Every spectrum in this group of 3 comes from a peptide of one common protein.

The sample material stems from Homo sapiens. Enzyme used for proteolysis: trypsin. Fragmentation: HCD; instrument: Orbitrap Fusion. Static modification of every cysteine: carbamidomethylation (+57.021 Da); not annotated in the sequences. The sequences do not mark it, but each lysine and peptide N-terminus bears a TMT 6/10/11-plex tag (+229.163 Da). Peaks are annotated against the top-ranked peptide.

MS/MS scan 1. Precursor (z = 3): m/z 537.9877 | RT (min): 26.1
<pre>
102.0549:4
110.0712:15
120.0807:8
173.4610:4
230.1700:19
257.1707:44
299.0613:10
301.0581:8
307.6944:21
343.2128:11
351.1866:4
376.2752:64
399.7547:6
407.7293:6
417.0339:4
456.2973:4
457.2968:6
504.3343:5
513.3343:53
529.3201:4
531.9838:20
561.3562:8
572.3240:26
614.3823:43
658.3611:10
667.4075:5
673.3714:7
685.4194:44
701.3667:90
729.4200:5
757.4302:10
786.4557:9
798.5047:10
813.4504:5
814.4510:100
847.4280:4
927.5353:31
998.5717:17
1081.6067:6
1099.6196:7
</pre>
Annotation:
- 376.28: y1
- 513.33: y2
- 257.17: y2++
- 614.38: y3
- 307.69: y3++
- 685.42: y4
- 343.21: y4++
- 798.50: y5
- 399.75: y5++
- 456.30: y6++
- 457.30: b2
- 572.32: b3
- 701.37: b4
- 814.45: b5
- 927.54: b6
- 998.57: b7
- 1099.62: b8
- 667.41: y4-H2O
- 1081.61: b8-H2O
- 673.37: a4
- 786.46: a5
- 531.98: p-H2O+++
- 102.05: imm(E)
- 110.07: imm(H)
- 230.17: intact tag
First choice: NLDELLATHK
Confidence: 0.99

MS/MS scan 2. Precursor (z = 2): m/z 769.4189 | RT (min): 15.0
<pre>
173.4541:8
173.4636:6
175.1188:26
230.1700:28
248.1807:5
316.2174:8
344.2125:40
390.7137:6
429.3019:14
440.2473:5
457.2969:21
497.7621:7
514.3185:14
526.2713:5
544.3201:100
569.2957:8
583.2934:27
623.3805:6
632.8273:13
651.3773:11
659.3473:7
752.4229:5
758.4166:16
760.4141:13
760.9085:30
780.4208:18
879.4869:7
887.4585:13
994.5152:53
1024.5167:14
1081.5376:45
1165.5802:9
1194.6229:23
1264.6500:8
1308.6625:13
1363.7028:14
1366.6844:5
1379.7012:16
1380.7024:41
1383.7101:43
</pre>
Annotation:
- 175.12: y1
- 544.32: y5
- 659.35: y6
- 758.42: y7
- 887.46: y8
- 1024.52: y9
- 1081.54: y10
- 1194.62: y11
- 344.21: b1
- 457.30: b2
- 514.32: b3
- 651.38: b4
- 780.42: b5
- 879.49: b6
- 440.25: b6++
- 994.52: b7
- 497.76: b7++
- 526.27: b8++
- 1165.58: b9
- 583.29: b9++
- 1264.65: b10
- 632.83: b10++
- 316.22: a1
- 429.30: a2
- 623.38: a4
- 752.42: a5
- 760.41: p-H2O++
- 760.91: p-NH3++
- 230.17: intact tag
First choice: NIGHEVDGNVVR
Confidence: 0.99

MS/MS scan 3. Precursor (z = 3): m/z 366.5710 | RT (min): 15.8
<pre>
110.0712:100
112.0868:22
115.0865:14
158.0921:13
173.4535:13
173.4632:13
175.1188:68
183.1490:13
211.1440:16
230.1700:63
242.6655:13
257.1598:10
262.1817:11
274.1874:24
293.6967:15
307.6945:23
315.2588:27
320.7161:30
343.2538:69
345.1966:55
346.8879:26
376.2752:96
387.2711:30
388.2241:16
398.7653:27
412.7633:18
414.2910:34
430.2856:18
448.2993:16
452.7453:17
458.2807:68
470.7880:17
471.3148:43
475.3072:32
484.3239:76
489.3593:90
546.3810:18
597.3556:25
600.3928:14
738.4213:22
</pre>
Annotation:
- 175.12: y1
- 274.19: y2
- 387.27: y3
- 484.32: y4
- 242.67: y4++
- 320.72: y5++
- 343.25: b1
- 458.28: b2
- 307.69: b3++
- 412.76: b5++
- 158.09: y1-NH3
- 257.16: y2-NH3
- 738.42: y6-NH3
- 597.36: b3-NH3
- 315.26: a1
- 430.29: a2
- 183.15: int PL-CO
- 211.14: int PL
- 112.09: imm(R-NH3)
- 230.17: intact tag
First choice: LDRPLVR
Confidence: 0.99

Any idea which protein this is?
Tektin-like protein 1 (TEKTL1, Q8IYK2).

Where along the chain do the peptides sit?
LDRPLVR (393-399), NLDELLATHK (432-441), NIGHEVDGNVVR (451-462).

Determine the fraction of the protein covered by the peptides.
29 of 499 residues (6%).